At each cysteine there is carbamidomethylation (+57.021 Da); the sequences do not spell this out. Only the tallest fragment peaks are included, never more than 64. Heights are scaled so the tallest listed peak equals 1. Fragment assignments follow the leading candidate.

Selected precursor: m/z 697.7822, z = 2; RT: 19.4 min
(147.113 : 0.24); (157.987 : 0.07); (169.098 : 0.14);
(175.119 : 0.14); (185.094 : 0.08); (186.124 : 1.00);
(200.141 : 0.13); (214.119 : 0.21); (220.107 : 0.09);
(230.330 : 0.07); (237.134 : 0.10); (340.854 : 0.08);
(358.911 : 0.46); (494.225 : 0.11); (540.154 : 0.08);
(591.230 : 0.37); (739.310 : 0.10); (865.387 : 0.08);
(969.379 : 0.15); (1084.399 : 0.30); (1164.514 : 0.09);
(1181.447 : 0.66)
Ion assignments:
147.113,y1
494.225,y4
739.310,y6
969.379,y8
1084.399,y9
1181.447,y10
591.230,y10++
214.119,b2
186.124,a2
First choice: NVPDDDNMMSEK
How sure: almost certain, 99%
PTMs: none
Calculated mass: 1393.5490 Da
Explained intensity: 66%
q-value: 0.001
Neutral mass: 1393.550 Da

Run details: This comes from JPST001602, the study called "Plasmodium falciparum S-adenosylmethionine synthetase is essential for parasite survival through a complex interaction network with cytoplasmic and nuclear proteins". Sample conditions: organism: Plasmodium falciparum; strain: NF54; extract: streptavidin pull-down of biotinylated proteins; method: nanoLC-MS/MS Orbitrap Exploris 480 DDA positive mode. Cleavage enzyme: trypsin. Peptide fragmentation: HCD.